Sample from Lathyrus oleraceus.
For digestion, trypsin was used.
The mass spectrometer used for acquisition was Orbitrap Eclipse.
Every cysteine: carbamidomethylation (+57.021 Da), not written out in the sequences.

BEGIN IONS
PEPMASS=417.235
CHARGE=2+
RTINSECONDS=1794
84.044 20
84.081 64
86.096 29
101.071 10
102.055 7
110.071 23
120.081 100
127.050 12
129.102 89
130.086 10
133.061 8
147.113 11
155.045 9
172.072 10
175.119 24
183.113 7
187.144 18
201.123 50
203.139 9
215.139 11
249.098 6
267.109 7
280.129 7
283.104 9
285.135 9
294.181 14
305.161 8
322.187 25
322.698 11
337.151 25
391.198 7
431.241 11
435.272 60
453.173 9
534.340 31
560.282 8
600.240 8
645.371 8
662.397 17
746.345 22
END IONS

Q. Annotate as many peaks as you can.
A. imm Q-NH3 at 84.044, imm L/I at 86.096, imm Q at 101.071, imm F at 120.081, b2-NH3 at 155.045, b2 at 172.072, y1 at 175.119, b3-NH3 at 283.104, y2-NH3 at 305.161, y2 at 322.187, y3 at 435.272, y4 at 534.340, y5-NH3 at 645.371, y5 at 662.397

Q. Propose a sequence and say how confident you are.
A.
1. GNQVLFR, 0.99
Apparently also in the isolation window: FKDLGEEHFK/3 at m/z 417.21, with y1 at 147.113, y2 at 294.181, b3 at 391.198, y3 at 431.241, y4 at 560.282, y6 at 746.345